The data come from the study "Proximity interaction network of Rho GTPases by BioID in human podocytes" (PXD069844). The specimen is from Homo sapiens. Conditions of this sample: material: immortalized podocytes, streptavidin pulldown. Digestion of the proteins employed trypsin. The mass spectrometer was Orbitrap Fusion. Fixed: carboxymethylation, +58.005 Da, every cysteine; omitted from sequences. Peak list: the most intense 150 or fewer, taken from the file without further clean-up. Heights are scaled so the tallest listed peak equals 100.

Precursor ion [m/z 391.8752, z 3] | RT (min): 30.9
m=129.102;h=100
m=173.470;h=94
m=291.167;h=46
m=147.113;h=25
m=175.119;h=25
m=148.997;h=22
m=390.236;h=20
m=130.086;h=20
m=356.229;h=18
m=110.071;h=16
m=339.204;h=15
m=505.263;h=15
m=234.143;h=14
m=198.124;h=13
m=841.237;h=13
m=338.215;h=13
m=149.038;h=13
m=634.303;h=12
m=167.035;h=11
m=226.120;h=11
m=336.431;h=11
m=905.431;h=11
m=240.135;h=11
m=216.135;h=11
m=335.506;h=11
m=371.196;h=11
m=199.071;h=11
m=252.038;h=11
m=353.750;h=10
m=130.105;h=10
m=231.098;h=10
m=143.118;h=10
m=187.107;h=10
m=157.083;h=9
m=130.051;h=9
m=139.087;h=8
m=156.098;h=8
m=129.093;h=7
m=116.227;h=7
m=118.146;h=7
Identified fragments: 147.113 (y1 +K), 234.143 (y2 +S), 291.167 (y3 +G), 390.236 (y4 +V), 505.263 (y5 +D), 634.303 (y6 +E), 356.229 (b3 +KIN), 129.102 (y1-H2O), 130.086 (y1-NH3), 216.135 (y2-H2O), 187.107 (y4-NH3(2+)), 339.204 (b3-NH3), 130.105 (y1-H2O isotope)
Best match: KINPSEDVGSK
Match probability: 99%
Mods: none
Bond coverage: 7 of 10
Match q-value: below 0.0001
Source protein: Protein ELYS (AHCTF1, Q8WYP5)
Taxon: Homo sapiens
Order not shown by the fragments: K1-N3, P4-S5